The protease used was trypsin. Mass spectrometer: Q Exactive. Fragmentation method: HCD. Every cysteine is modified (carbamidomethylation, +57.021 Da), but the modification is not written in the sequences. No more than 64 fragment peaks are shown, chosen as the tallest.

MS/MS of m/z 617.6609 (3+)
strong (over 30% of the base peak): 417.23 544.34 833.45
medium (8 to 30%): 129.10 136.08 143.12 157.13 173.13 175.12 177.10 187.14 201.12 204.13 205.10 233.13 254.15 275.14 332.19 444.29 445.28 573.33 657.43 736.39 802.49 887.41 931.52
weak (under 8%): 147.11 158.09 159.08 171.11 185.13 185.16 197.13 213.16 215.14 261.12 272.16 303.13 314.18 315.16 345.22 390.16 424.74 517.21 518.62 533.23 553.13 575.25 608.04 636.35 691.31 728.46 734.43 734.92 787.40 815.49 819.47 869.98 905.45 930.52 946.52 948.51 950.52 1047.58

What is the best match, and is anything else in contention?
GFEQATGITIPYEVVAR
Confidence in the match: almost certain, 99%

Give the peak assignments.
- 136.08: Imm-Y
- 143.12: internal-GI-CO
- 158.09: y1-NH3
- 159.08: internal-TG
- 171.11: internal-GI
- 175.12: y1
- 177.10: a2
- 187.14: internal-IT-CO
- 197.13: internal-IT-H2O
- 205.10: b2
- 215.14: internal-IT
- 233.13: internal-PY-CO
- 254.15: internal-TGI-H2O
- 261.12: internal-PY
- 272.16: internal-TGI
- 345.22: y3
- 390.16: internal-PYE
- 417.23: y7^2+
- 444.29: y4
- 533.23: b5
- 573.33: y5
- 691.31: b7
- 736.39: y6
- 833.45: y7
- 887.41: b9-H2O
- 946.52: y8
- 1047.58: y9

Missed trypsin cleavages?
None.

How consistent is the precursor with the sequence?
The deviation from the calculated m/z of 617.6597 is +1.9 ppm.